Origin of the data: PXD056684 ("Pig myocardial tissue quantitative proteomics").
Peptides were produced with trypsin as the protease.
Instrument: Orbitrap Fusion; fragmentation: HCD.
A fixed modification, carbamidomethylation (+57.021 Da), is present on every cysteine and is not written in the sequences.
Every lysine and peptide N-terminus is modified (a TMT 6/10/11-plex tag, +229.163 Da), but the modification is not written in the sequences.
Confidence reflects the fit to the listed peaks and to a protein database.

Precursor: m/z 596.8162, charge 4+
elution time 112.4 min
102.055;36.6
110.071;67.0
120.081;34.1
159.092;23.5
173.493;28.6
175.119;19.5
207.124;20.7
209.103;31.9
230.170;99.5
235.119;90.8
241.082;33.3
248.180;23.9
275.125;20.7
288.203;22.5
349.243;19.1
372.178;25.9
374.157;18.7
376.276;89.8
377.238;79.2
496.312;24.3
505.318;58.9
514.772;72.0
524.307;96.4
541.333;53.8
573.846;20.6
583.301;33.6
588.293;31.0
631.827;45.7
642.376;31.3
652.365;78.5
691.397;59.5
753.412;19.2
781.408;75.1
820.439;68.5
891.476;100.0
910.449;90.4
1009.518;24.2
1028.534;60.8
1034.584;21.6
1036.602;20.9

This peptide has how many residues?
Length: 15 residues.

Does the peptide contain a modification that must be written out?
The answer is no.

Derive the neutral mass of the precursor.
2383.236 Da, i.e. (m/z − 1.00728) × 4.

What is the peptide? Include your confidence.
1) FFQEEVIPHHAEWEK (confidence 99%)

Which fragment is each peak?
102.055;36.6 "imm(E)"
110.071;67.0 "imm(H)"
120.081;34.1 "imm(F)"
159.092;23.5 "imm(W)"
173.493;28.6 "?"
175.119;19.5 "?"
207.124;20.7 "int(PH-CO)"
209.103;31.9 "int(HA)"
230.170;99.5 "whole tag"
235.119;90.8 "int(PH)"
241.082;33.3 "?"
248.180;23.9 "?"
275.125;20.7 "int(HH)"
288.203;22.5 "?"
349.243;19.1 "a1"
372.178;25.9 "int(PHH)"
374.157;18.7 "?"
376.276;89.8 "y1"
377.238;79.2 "b1"
496.312;24.3 "a2"
505.318;58.9 "y2"
514.772;72.0 "y6++"
524.307;96.4 "b2"
541.333;53.8 "?"
573.846;20.6 "?"
583.301;33.6 "y7++"
588.293;31.0 "?"
631.827;45.7 "y8++"
642.376;31.3 "?"
652.365;78.5 "b3"
691.397;59.5 "y3"
753.412;19.2 "a4"
781.408;75.1 "b4"
820.439;68.5 "y4"
891.476;100.0 "y5"
910.449;90.4 "b5"
1009.518;24.2 "b6"
1028.534;60.8 "y6"
1034.584;21.6 "?"
1036.602;20.9 "?"

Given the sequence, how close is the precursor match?
Theory gives m/z 596.8164; the error is then -0.4 ppm.